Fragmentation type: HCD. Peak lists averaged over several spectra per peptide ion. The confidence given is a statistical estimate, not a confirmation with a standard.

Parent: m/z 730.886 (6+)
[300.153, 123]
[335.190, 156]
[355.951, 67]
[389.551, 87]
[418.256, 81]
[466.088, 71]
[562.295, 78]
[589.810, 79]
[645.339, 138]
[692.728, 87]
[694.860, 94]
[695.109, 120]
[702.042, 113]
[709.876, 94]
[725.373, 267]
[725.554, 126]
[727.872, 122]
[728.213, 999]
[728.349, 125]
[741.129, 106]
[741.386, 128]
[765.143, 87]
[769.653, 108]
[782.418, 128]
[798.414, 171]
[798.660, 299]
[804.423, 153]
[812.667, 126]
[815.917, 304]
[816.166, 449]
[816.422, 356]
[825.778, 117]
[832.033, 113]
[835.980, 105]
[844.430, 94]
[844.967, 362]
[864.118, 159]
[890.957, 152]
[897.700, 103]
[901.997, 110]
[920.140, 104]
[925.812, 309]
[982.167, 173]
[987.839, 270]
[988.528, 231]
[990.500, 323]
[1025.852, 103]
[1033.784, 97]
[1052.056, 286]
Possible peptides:
* QPPGKALEWLADIWWDDKKHYNPSLKDRLTISKDTSK (0.60)
Annotated peaks: 300.153 -> LAD internal, 335.190 -> y(3), 562.295 -> b(6)-NH3, 727.872 -> precursor-H2O 6+, 804.423 -> b(8)-NH3, 844.967 -> y(15) 2+, 901.997 -> y(16) 2+, 925.812 -> y(23) 3+, 987.839 -> y(24) 3+, 990.500 -> b(9)-NH3, 1052.056 -> y(18) 2+